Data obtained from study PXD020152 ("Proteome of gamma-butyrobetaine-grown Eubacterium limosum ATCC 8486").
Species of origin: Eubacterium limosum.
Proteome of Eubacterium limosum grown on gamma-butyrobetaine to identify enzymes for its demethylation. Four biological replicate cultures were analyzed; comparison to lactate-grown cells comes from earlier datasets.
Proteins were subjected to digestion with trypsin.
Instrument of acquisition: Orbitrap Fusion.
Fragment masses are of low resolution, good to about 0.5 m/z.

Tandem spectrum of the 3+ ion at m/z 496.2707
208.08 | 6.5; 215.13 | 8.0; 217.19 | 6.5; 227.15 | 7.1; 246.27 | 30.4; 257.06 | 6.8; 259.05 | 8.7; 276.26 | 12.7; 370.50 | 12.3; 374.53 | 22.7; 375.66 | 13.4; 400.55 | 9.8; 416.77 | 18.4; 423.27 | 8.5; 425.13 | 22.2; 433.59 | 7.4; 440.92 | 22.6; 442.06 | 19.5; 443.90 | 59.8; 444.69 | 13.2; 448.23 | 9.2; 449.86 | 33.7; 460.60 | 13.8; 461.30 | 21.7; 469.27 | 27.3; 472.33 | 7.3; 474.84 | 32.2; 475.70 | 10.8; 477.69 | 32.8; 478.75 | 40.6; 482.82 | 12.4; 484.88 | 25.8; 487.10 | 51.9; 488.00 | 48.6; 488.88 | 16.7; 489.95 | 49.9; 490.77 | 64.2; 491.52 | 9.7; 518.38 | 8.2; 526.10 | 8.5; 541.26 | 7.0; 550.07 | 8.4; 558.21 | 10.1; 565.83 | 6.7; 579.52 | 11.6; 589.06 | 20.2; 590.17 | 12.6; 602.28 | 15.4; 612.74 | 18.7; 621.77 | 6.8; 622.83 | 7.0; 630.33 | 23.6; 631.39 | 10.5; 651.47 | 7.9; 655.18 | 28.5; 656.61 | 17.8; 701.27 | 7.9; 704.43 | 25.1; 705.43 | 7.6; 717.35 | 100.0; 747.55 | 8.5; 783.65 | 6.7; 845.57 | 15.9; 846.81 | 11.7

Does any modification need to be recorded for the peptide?
No reportable modification.

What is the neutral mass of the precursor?
1485.790 Da, found by subtracting 1.00728 from the m/z and multiplying the difference by 3.

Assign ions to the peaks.
246.27	y2+ +AR
589.06	y5+ +TLE
416.77	y7++ +KD
541.26	b5+
655.18	b6+ +N
449.86	b8++ +KD
656.61	b12++
425.13	b4-NH3+ or y11+++

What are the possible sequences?
GRVEVNKDTLEAR
Reliability: firm, 99%

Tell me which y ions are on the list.
y2, y5 and y7.

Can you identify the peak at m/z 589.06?
The signal at m/z 589.06 corresponds to y5+, namely the last 5 residues (TLEAR), charge 1+.

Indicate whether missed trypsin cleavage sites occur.
The chain stayed uncut after R2 and K7, which makes 2.